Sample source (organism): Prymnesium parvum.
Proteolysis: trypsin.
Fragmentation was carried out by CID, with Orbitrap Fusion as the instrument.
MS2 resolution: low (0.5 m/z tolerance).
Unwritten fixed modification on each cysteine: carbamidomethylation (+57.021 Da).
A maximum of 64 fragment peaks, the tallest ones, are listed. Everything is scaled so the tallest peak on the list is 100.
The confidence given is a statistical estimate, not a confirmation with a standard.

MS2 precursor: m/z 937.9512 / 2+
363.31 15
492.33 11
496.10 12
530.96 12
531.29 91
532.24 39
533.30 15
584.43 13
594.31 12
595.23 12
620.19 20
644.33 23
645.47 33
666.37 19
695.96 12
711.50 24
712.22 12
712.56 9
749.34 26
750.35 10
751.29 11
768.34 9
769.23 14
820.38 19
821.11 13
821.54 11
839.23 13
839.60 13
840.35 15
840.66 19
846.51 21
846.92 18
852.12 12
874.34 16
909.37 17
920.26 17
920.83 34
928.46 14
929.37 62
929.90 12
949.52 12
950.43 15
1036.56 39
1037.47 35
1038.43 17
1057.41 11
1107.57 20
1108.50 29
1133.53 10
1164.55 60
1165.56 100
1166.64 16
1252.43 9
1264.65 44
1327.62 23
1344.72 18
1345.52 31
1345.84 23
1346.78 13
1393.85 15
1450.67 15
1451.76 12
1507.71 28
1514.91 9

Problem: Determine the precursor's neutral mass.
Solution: 1873.888 Da, which is the difference m/z − 1.00728 multiplied by 2.

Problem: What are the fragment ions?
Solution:
363.31	y3
492.33	y4
620.19	y5
749.34	y6
820.38	y7
949.52	y8
1036.56	y9
1107.57	y10
1164.55	y11
711.50	b8
768.34	b9
839.60	b10
594.31	b7-H2O
1108.50	b13-H2O
584.43	a7
929.37	p-H2O++
750.35	y6 M+1

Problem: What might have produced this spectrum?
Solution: LALAGGEVGASEAEQETSR
Est. probability: 99%